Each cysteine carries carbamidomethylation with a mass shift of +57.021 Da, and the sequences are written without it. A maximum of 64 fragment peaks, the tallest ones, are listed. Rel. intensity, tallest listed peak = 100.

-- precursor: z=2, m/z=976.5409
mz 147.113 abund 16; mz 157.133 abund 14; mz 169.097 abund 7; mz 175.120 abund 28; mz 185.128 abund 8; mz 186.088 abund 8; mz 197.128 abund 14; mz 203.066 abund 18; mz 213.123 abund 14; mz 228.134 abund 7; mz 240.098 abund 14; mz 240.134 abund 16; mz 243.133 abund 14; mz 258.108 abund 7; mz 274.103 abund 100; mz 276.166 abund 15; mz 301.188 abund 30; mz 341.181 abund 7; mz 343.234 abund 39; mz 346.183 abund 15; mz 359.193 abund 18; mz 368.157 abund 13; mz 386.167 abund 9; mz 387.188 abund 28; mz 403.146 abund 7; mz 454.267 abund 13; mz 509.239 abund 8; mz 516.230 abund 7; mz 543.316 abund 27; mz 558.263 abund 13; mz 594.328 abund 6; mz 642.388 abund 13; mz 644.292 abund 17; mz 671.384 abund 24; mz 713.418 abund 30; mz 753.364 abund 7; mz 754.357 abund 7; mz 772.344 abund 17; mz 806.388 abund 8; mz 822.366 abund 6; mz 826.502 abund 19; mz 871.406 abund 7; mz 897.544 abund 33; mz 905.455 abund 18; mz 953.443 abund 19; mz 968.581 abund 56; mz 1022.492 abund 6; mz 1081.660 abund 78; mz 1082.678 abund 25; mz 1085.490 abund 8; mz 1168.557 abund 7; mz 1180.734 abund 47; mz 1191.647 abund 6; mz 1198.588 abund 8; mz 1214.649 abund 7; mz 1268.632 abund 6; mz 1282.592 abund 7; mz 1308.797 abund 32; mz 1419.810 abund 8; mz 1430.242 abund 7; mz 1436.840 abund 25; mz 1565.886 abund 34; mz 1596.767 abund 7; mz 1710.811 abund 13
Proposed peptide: SDAIEQQVLAALAVAEPVK
Confidence: confident
Not ruled out: none in contention
Modified residues: none | Error: +2.4 ppm | Share of listed intensity explained: 68% | Bonds covered: 15 of 18 | Protein match: SPFH/band 7 domain protein (MXAN_6542, Q1CY59) | Position in protein: 142-160 | Precursor neutral mass: 1951.067 Da | Stretches of unproven order: S1-D2, A15-E16, P17-V18
Fragment ions: y1 at 147.11, y3 at 343.23, y5 at 543.32, y6 at 642.39, y7 at 713.42, y8 at 826.50, y9 at 897.54, y10 at 968.58, y11 at 1081.66, y12 at 1180.73, y13 at 1308.80, y14 at 1436.84, y15 at 1565.89, b2 at 203.07, b3 at 274.10, b4 at 387.19, b5 at 516.23, b6 at 644.29, b7 at 772.34, b8 at 871.41, y4-H2O at 454.27, y14-NH3 at 1419.81, a4 at 359.19, int AI-CO at 157.13, int AI at 185.13, int PV at 197.13, int QV at 228.13, int EQ-H2O at 240.10, int IE at 243.13, int EQ at 258.11, int EQQ-H2O at 368.16, int EQQ at 386.17

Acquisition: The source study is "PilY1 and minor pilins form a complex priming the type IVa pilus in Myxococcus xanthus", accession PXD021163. Sample source (organism): Myxococcus xanthus DK 1622. Recorded for this sample: strain: DK1622 derivative. Digest: trypsin. Data acquired on Q Exactive.